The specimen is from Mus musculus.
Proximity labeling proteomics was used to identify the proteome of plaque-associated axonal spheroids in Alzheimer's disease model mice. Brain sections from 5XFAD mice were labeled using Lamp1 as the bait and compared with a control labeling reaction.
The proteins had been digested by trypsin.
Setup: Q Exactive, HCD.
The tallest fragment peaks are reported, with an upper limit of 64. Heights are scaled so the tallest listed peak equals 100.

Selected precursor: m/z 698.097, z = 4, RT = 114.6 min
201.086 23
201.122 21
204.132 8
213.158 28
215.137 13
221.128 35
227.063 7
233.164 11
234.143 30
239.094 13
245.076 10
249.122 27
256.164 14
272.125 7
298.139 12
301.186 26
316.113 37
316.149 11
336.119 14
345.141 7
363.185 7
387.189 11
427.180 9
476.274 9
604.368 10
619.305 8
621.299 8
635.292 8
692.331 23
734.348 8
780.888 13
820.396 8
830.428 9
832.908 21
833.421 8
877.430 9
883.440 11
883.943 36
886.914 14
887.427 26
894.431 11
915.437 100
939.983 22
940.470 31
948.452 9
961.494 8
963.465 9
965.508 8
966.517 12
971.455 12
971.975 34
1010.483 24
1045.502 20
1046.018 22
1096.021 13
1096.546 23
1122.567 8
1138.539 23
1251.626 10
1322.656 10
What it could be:
  LAAEDVTFIGPDTHAIQAM[Dioxidation]GDKIESK, probability 0.85
  other, probability 0.15
Chemical formula: C120H193N31O43S | Theoretical neutral mass: 2788.3589 Da | Matched intensity: 43% | Bonds covered: 15 of 25 | Protein's organism: Mus musculus | Precursor neutral mass: 2788.359 Da | Order not shown by the fragments: L1-A3, E4-V6, P11-D12, T13-H14, A18-D21, S25-K26
Fragment matches:
234.143 → y2
256.164 → b3
272.125 → int(AAE)
298.139 → int(DVT-H2O)
316.113 → int(AED)
316.149 → int(DVT)
363.185 → y3
476.274 → y4
604.368 → y5
734.348 → b14^2
780.888 → y14^2
886.914 → y16^2
915.437 → y17^2
963.465 → y18-NH3^2
971.975 → y18^2
1010.483 → y9
1045.502 → y19^2
1096.021 → y20^2
1096.546 → b11-H2O
1138.539 → y10
1251.626 → y11
1322.656 → y12